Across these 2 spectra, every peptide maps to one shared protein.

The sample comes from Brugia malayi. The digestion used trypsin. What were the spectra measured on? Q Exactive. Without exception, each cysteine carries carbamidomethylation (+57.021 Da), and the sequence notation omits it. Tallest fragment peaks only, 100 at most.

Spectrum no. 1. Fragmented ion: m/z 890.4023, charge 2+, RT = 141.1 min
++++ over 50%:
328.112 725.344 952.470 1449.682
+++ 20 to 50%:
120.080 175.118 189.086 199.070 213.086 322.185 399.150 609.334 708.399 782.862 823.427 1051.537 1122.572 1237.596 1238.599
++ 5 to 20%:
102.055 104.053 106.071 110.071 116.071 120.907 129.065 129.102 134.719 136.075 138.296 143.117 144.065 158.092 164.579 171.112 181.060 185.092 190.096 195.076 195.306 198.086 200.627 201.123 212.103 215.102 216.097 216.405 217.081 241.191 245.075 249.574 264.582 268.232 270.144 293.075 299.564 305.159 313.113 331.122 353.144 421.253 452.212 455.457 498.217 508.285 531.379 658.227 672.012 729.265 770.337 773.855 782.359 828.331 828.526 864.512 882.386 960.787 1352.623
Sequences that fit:
- DTNPDDAVEDVTSVFR | 0.99
Peak annotations:
175.118: y1+
322.185: y2+
421.253: y3+
508.285: y4+
609.334: y5+
708.399: y6+
823.427: y7+
952.470: y8+
1051.537: y9+
1122.572: y10+
1237.596: y11+
1352.623: y12+
1449.682: y13+
725.344: y13++
782.359: y14++
217.081: b2+
331.122: b3+
658.227: b6+
729.265: b7+
828.331: b8+
158.092: y1-NH3+
305.159: y2-NH3+
773.855: y14-NH3++
199.070: b2-H2O+
313.113: b3-H2O+
189.086: a2+
143.117: int(AV-CO)
171.112: int(AV)
185.092: int(PD-CO)
198.086: int(TN-H2O)
201.123: int(VT)
212.103: int(NP)
213.086: int(PD)
215.102: int(DV)
216.097: int(TN)
245.075: int(ED)
328.112: int(PDD)
399.150: int(PDDA)
498.217: int(PDDAV)
102.055: Imm-E
120.080: Imm-F
782.862: y14++ isotope
1238.599: y11+ isotope

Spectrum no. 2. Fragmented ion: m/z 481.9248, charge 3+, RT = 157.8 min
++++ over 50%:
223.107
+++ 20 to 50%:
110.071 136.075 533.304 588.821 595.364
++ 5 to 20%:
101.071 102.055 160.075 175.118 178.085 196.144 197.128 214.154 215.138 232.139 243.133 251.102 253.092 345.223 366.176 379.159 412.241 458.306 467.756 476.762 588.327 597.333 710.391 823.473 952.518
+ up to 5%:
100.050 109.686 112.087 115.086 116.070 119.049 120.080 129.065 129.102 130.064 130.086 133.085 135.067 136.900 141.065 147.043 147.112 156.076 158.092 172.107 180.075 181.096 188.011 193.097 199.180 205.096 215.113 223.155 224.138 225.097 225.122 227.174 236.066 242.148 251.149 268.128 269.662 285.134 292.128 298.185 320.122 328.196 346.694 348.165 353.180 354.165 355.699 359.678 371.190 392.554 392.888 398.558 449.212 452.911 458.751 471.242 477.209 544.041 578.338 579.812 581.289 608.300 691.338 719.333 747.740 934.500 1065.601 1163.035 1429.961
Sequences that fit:
- SYQLEIDHLLGR | 0.99
Peak annotations:
175.118: y1+
232.139: y2+
345.223: y3+
458.306: y4+
595.364: y5+
298.185: y5++
710.391: y6+
355.699: y6++
823.473: y7+
412.241: y7++
952.518: y8+
476.762: y8++
1065.601: y9+
533.304: y9++
597.333: y10++
398.558: y10+++
452.911: y11+++
251.102: b2+
379.159: b3+
158.092: y1-NH3+
215.113: y2-NH3+
328.196: y3-NH3+
578.338: y5-NH3+
346.694: y6-H2O++
934.500: y8-H2O+
467.756: y8-H2O++
588.327: y10-H2O++
588.821: y10-NH3++
223.107: a2+
199.180: int(LL-CO)
214.154: int(QL-CO)
215.138: int(LE-CO)
223.155: int(HL-CO)
225.097: int(DH-CO)
225.122: int(LE-H2O)
227.174: int(LL)
242.148: int(QL)
243.133: int(LE)
251.149: int(HL)
253.092: int(DH)
292.128: int(YQ)
353.180: int(QLE-H2O)
366.176: int(IDH)
371.190: int(QLE)
471.242: int(LEID)
101.071: Imm-Q
102.055: Imm-E
110.071: Imm-H
112.087: Imm-R-NH3
136.075: Imm-Y

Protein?
Dynein heavy chain, cytoplasmic (Bma-dhc-1, A0A1P6C721).